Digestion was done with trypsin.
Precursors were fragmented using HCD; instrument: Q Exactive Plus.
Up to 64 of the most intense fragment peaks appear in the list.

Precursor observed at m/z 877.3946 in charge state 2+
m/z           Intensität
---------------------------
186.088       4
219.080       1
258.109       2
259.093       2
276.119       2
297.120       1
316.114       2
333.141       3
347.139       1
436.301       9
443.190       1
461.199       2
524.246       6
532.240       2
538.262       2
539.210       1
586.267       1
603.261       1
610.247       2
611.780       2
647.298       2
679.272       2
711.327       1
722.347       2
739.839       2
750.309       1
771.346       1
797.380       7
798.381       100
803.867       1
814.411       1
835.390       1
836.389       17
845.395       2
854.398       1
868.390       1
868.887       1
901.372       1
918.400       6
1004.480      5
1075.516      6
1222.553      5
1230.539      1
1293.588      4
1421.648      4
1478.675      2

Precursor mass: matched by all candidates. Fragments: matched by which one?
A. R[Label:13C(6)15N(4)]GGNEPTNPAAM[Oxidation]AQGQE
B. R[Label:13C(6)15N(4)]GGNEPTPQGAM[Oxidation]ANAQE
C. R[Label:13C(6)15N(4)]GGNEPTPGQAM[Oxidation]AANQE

R[Label:13C(6)15N(4)]GGNEPTNPAAM[Oxidation]AQGQE, candidate A.

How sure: 99%
Ion assignments: 186.09 int QG, 219.08 int AM[Oxidation], 258.11 y(2)-H2O+, 259.09 y(2)-NH3+, 276.12 y(2)+, 316.11 y(3)-NH3+, 333.14 y(3)+, 347.14 int M[Oxidation]AQ, 443.19 y(4)-H2O+, 461.20 y(4)+, 524.25 b(5)+, 532.24 y(5)+, 538.26 b(11)++, 586.27 int PAAM[Oxidation]AQ, 603.26 b(12)-NH3++, 611.78 b(12)++, 647.30 b(13)++, 679.27 y(6)+, 711.33 b(14)++, 722.35 b(7)+, 739.84 b(15)++, 750.31 y(7)+, 803.87 b(16)++, 836.39 b(8)+, 845.40 parent-CH4SO++, 854.40 y(9)-CH4SO+, 868.39 parent-H2O++, 868.89 parent-NH3++, 901.37 y(9)-NH3+, 918.40 y(9)+, 1004.48 b(10)+, 1075.52 b(11)+, 1222.55 b(12)+, 1230.54 y(12)+, 1293.59 b(13)+, 1421.65 b(14)+, 1478.68 b(15)+